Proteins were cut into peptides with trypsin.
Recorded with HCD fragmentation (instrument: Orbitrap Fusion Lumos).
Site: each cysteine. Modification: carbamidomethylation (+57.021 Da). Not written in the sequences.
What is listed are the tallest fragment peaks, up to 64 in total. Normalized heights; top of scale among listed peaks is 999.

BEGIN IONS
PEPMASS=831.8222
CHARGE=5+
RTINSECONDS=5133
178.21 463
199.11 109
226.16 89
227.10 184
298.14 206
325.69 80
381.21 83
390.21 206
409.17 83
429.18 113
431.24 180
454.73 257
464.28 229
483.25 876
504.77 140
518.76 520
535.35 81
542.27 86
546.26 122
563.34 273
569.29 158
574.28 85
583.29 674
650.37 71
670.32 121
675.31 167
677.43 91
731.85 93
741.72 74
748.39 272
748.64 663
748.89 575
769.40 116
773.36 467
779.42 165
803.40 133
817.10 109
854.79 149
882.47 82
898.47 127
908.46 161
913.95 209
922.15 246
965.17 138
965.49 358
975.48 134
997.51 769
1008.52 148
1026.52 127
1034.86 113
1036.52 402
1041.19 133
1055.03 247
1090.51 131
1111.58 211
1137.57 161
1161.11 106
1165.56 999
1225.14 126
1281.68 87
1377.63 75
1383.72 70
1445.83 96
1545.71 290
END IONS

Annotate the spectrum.
431.24: y(4)
546.26: y(5) +D
675.31: y(6) +E
803.40: y(7) +K
975.48: y(9) +TA
1090.51: y(10) +D
1377.63: y(13) +GTE
1545.71: y(15) +PA
773.36: y(15)^2
913.95: y(18)^2 +PAL
1026.52: y(20)^2 +PK
1055.03: y(21)^2 +G
1111.58: y(22)^2 +L
1161.11: y(23)^2 +V
1225.14: y(24)^2 +Q
817.10: y(24)^3
1281.68: y(25)^2 +L
854.79: y(25)^3
898.47: y(26)^3 +M
922.15: y(27)^3 +A
965.17: y(28)^3 +E
997.51: y(29)^3 +P
464.28: b(4)
563.34: b(5) +V
650.37: b(6) +S
325.69: b(6)^2
779.42: b(7) +E
390.21: b(7)^2
908.46: b(8) +E
454.73: b(8)^2
965.49: b(9) +G
483.25: b(9)^2
1036.52: b(10) +A
518.76: b(10)^2
1165.56: b(11) +E
583.29: b(11)^2
731.85: b(14)^2 +PEA
381.21: b(7)-H2O^2
574.28: b(11)-H2O^2
535.35: a(5)
1008.52: a(10)
1137.57: a(11)
199.11: int. EP-CO
226.16: int. PK
227.10: int. EP
298.14: int. AEP
429.18: int. PEAM
542.27: int. PEAML
670.32: int. PEAMLQ

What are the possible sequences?
ARVHVSEEGAEPEAMLQVLGPKPALPAGTEDTAKEDAANR
Probability correct: 99%
Lower-ranked matches: none found

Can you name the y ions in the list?
y4, y5, y6, y7, y9, y10, y13, y15, y18, y20, y21, y22, y23, y24, y25, y26, y27, y28 and y29.

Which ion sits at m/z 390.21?
m/z 390.21 is labelled b(7)^2, which refers to the first 7 residues (ARVHVSE), charge 2+.